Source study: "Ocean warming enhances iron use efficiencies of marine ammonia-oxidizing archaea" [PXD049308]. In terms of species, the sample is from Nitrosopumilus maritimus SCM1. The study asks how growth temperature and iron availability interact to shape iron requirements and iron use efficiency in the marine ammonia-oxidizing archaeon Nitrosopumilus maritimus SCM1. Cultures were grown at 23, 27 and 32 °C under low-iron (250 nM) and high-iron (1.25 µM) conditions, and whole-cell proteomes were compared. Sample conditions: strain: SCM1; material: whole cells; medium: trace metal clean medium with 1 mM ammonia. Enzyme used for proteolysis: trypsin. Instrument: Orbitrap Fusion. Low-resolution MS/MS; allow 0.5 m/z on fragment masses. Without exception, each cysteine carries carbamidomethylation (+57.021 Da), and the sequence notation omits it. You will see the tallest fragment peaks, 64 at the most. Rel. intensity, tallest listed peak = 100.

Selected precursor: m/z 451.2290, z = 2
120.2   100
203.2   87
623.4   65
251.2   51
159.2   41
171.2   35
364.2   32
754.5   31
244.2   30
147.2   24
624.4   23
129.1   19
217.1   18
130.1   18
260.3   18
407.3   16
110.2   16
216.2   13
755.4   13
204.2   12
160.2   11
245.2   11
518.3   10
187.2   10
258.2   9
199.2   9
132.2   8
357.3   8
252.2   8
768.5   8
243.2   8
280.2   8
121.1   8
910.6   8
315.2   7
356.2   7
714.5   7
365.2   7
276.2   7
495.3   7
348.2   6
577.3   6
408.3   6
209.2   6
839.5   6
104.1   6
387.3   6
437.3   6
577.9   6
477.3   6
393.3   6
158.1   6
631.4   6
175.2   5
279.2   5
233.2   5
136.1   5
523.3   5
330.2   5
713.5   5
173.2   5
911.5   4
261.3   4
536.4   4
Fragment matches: y1+ (147.2), y2+ (260.3), y3+ (407.3), y4+ (536.4), y5+ (623.4), y6+ (754.5), b2+ (279.2), b4+ (495.3), b6+ (755.4), y1-H2O+ (129.1), y2-NH3+ (243.2), y4-H2O+ (518.3), b3-H2O+ (348.2), b4-H2O+ (477.3), a2+ (251.2), Imm-M (104.1), y3+ isotope (408.3), y5+ isotope (624.4)
Top candidate: FMSEFLK
Conf.: 99%
Other possibilities: none
Modified residues: none
Molecular formula: C43H64N8O11S
Share of listed intensity explained: 33%
Bond coverage: 6 of 6
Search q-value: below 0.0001
Protein: CCA-adding enzyme (cca, A9A3X8)
Order not fixed by the main ion series: none